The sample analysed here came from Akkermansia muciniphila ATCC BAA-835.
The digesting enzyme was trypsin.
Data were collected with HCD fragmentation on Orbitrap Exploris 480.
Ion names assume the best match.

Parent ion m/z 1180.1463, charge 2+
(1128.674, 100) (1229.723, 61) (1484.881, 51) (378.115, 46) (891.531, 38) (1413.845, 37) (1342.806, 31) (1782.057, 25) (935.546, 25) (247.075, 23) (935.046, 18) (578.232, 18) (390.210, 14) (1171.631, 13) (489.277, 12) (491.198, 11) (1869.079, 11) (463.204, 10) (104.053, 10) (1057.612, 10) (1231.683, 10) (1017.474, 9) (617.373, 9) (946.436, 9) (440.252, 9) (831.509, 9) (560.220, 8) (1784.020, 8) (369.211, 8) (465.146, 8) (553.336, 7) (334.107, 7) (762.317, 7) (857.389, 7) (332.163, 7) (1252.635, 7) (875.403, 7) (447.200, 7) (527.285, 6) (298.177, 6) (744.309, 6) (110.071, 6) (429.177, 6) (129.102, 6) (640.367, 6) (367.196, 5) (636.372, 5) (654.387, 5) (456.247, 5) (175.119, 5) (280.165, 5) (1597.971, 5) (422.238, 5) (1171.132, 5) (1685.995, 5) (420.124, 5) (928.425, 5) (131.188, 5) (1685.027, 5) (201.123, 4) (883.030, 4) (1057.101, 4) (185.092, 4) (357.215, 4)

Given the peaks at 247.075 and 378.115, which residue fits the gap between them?
The distance between the peaks is 131.040, which fits the residue mass of methionine (M), 131.040.

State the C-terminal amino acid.
The residue is arginine (R).

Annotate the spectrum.
104.05 is M immonium, 175.12 is y1, 185.09 is internal SP, 201.12 is internal IS, 247.08 is b2, 280.17 is internal ISP-H2O, 298.18 is internal ISP, 332.16 is internal MIS, 357.22 is internal AALT, 369.21 is internal PSIA, 378.12 is b3, 390.21 is y3, 440.25 is internal PSIAA, 463.20 is a4, 489.28 is y4, 491.20 is b4, 553.34 is internal PSIAAL, 560.22 is b5-H2O, 578.23 is b5, 617.37 is y5, 744.31 is b7-H2O, 762.32 is b7, 831.51 is y7, 857.39 is b8-H2O, 875.40 is b8, 891.53 is y17++, 928.43 is b9-H2O, 935.05 is y18++, 935.55 is y18++ M+1, 946.44 is b9, 1017.47 is b10, 1057.10 is y20++, 1057.61 is y20++ M+1, 1128.67 is y10, 1171.13 is parent-H2O++, 1171.63 is parent-NH3++, 1229.72 is y11, 1342.81 is y12, 1413.85 is y13, 1484.88 is y14, 1597.97 is y15, 1782.06 is y17, 1869.08 is y18

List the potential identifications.
MDMISPSIAALTPSLTLKVTNR
Match probability: 0.99